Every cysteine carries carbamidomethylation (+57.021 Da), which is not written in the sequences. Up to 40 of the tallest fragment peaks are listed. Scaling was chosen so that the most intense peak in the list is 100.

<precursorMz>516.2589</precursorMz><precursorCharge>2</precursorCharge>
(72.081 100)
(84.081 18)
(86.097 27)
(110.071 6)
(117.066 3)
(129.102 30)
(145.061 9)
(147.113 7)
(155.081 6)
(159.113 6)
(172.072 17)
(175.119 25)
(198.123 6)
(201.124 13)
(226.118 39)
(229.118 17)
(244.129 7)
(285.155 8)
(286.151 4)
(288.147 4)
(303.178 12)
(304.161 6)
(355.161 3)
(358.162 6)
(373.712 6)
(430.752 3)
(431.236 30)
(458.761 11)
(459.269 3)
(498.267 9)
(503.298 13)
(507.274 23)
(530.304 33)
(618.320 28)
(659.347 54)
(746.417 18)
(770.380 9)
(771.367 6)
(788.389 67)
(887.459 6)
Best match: GSVEEVQQR (0.99)
Chemical formula: C41H70N14O17 | Calculated monoisotopic mass: 1030.5043 Da | Error: -1.1 ppm | Share of listed intensity explained: 64% | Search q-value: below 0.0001
Peak assignments: 72.081 imm. V, 788.389 y6, 659.347 y5, 226.118 b3-H2O, 530.304 y4, 431.236 y3, 175.119 y1, 229.118 internal-VE, 201.124 internal-VE-CO, 303.178 y2, 770.380 y6-H2O, 145.061 b2, 244.129 b3, 358.162 internal-VEE, 887.459 y7, 771.367 y6-NH3, 286.151 y2-NH3, 355.161 b4-H2O, 117.066 a2

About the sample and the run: Sample species: Drosophila melanogaster. Sample details: material: whole larvae lysate; extract: anti-Myc immunoprecipitation. Protein cleavage by trypsin. Which instrument? Q Exactive.